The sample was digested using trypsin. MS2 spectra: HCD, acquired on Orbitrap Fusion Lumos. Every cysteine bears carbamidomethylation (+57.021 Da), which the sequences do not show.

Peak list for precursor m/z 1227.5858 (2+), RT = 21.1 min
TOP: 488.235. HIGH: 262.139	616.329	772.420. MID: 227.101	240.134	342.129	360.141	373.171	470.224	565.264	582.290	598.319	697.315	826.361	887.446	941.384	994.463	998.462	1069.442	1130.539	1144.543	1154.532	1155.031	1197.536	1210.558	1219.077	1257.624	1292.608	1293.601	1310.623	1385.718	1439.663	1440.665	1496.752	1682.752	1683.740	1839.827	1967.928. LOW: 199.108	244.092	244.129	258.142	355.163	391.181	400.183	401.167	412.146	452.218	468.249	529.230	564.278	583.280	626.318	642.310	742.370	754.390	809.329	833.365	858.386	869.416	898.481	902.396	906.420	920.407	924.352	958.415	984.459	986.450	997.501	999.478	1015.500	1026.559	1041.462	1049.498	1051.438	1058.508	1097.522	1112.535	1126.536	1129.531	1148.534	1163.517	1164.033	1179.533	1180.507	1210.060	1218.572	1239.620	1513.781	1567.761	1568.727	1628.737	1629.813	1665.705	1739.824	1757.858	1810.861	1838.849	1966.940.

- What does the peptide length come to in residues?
  The peptide has 21 residues.

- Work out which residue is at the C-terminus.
  K, lysine.

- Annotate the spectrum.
    262.139 y2
  391.181 y3
  488.235 y4
  616.329 y5
  772.420 y7
  887.446 y8
  1015.500 y9
  1144.543 y10
  1257.624 y11
  1385.718 y12
  1513.781 y13
  1757.858 y15
  468.249 b4
  582.290 b5
  697.315 b6
  826.361 b7
  941.384 b8
  1069.442 b9
  1197.536 b10
  1310.623 b11
  1439.663 b12
  1682.752 b14
  1838.849 b16
  1966.940 b17
  1154.532 b20^2+
  244.129 y2-H2O
  373.171 y3-H2O
  470.224 y4-H2O
  598.319 y5-H2O
  997.501 y9-H2O
  1126.536 y10-H2O
  1239.620 y11-H2O
  1496.752 y13-NH3
  1739.824 y15-H2O
  1049.498 y18-NH3^2+
  564.278 b5-H2O
  565.264 b5-NH3
  809.329 b7-NH3
  924.352 b8-NH3
  1051.438 b9-H2O
  1179.533 b10-H2O
  1180.507 b10-NH3
  1292.608 b11-H2O
  1293.601 b11-NH3
  1665.705 b14-NH3
  833.365 b14-NH3^2+
  1218.572 precursor-H2O^2+
  1219.077 precursor-NH3^2+
  199.108 internal PE-CO
  227.101 internal PE
  240.134 internal EK-H2O
  244.092 internal DQ
  258.142 internal EK
  342.129 internal PED
  400.183 internal QDGV
  1155.031 b20^2+ M+1
  1440.665 b12 M+1

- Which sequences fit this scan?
  [Gln->pyro-Glu]-QVEKNDEDQKIEQDGVKPEDK 0.99